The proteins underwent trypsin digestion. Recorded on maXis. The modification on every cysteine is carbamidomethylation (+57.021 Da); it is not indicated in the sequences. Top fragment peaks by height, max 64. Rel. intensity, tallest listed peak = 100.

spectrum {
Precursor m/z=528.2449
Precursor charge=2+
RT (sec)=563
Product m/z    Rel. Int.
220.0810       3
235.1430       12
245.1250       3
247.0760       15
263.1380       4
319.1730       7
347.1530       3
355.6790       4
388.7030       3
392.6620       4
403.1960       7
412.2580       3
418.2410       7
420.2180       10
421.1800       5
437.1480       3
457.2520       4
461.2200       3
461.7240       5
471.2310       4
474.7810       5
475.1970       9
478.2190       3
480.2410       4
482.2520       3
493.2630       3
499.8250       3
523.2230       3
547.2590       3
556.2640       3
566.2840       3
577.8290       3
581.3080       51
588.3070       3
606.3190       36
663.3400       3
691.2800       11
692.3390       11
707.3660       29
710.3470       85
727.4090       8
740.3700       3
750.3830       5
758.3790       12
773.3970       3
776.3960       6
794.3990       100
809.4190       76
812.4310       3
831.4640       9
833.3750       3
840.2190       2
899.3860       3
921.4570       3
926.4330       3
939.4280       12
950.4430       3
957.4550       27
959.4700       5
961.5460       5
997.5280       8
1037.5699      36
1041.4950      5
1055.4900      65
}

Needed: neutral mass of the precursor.
1054.475 Da, obtained as 2 × (m/z − 1.00728).

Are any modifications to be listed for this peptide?
No reportable modification.

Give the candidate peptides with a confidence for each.
DMVEYKDR [near certain, 98%]

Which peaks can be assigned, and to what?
{"710.3470": "y_5", "809.4190": "y_6", "1055.4900": "parent", "581.3080": "y_4", "247.0760": "b_2", "692.3390": "y_5-18", "418.2410": "y_3", "461.7240": "y_7-18^2", "355.6790": "y_5^2", "523.2230": "int(MVEY)"}

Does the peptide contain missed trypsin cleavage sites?
Yes, 1: after K6.